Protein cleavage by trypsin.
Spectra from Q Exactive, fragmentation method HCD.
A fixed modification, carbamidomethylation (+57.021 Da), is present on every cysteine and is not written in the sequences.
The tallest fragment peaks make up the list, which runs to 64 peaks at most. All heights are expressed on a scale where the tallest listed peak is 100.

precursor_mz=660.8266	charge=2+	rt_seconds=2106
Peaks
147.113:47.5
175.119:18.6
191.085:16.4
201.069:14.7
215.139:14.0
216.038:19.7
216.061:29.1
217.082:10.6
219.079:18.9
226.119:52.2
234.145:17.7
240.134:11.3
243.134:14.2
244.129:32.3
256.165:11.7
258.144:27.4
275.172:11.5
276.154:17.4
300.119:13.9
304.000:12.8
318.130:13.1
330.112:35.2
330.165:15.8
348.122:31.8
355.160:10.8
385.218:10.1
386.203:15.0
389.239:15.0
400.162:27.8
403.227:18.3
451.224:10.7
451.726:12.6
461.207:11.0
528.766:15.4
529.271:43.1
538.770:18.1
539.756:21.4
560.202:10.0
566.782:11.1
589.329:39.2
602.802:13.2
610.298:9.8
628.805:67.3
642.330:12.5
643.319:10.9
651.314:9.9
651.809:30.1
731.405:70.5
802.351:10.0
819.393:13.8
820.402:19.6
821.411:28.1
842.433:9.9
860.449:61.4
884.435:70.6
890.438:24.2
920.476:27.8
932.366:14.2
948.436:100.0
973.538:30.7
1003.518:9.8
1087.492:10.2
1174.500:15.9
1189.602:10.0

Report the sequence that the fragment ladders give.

Since the precursor at m/z 660.8266 has charge 2+, its neutral mass is 1319.639 Da.

y-ion ladder, read starting at the C-terminus, from H2O plus a proton (19.018):
y1 147.113: +128.095 = K
y2 275.172: +128.059 = Q
y3 403.227: +128.055 = Q
y5 589.329: +186.102 = possibly S + V
y7 731.405: +142.076 = a gap consistent with A + A
y8 860.449: +129.044 = E
y9 973.538: +113.089 = L/I
y11 1189.602: +216.064 = possibly D + T, or E + S
Remainder from the last y ion to MH+: 131.04 = M

With a proton (1.007) as the starting point, the b ladder from the N-terminus reads:
b2 219.079: +218.072 = possibly A + M(+15.99), or M + S
b3 348.122: +129.043 = E
b4 461.207: +113.085 = L/I

Between the cleavages of b 219.079 and y 1189.602, by the precursor mass: 87.03 = S

Result: MSELE[142.076][186.102]QQK, incomplete where a mass is shown. L = Leu or Ile.

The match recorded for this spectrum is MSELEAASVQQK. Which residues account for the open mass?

142.076 Da is AA, whose residues add up to 142.074.
186.102 Da is SV, whose residues add up to 186.100.
Peptide mass: 1319.639 Da (calculated).

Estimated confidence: 99%
Fragment matches: 147.113 [y1], 191.085 [a2], 201.069 [b2-H2O], 219.079 [b2], 258.144 [y2-NH3], 275.172 [y2], 330.112 [b3-H2O], 330.165 [int SEL], 348.122 [b3], 385.218 [y3-H2O], 386.203 [y3-NH3], 403.227 [y3], 461.207 [b4], 589.329 [y5], 731.405 [y7], 842.433 [y8-H2O], 860.449 [y8], 973.538 [y9], 1189.602 [y11]